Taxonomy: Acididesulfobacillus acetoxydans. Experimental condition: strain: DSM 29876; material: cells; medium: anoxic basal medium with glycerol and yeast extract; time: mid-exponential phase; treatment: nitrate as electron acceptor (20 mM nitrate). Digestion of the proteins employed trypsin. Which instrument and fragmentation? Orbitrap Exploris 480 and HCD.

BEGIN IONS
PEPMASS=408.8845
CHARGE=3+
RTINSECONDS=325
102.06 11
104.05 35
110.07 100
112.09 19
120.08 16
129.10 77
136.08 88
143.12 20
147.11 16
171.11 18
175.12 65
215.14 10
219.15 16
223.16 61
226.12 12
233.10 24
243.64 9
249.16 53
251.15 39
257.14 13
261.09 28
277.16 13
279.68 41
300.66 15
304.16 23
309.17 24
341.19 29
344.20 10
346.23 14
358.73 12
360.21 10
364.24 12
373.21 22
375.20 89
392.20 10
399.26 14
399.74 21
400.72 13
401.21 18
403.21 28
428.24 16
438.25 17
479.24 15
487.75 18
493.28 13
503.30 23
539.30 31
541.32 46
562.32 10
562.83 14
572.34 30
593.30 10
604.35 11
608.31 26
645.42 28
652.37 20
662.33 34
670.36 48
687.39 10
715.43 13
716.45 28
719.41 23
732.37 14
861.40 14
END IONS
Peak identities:
- 175.12: y1 +R
- 304.16: y2 +E
- 375.20: y3 +A
- 503.30: y4 +K
- 309.17: y5++ +N
- 732.37: y6 +N[+0.9840]
- 861.40: y7 +E
- 487.75: y8++ +L
- 251.15: b2 +HI
- 364.24: b3 +L
- 493.28: b4 +E
- 608.31: b5 +N[+0.9840]
- 243.64: y4-NH3++
- 300.66: y5-NH3++
- 479.24: y8-NH3++
- 346.23: b3-H2O
- 223.16: a2
- 403.21: p-NH3+++
- 102.06: imm(E)
- 110.07: imm(H)
- 112.09: imm(R-NH3)
Peptide: HILEN[+0.9840]NKAER
ID confidence: very likely
Mods: deamidation on N5
Formula: C51H85N17O18
Calculated mass: 1223.6258 Da
Mass error: +4.7 ppm
Explained intensity: 38%
Cleavages seen: 8 of 9
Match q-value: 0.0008
Source protein: Sporulation transcriptional regulator SpoIIID (DEACI_0347, A0A8S0X326)
Protein positions: 58-67
Organism: Acididesulfobacillus acetoxydans
Residues the ladder does not order: H1-I2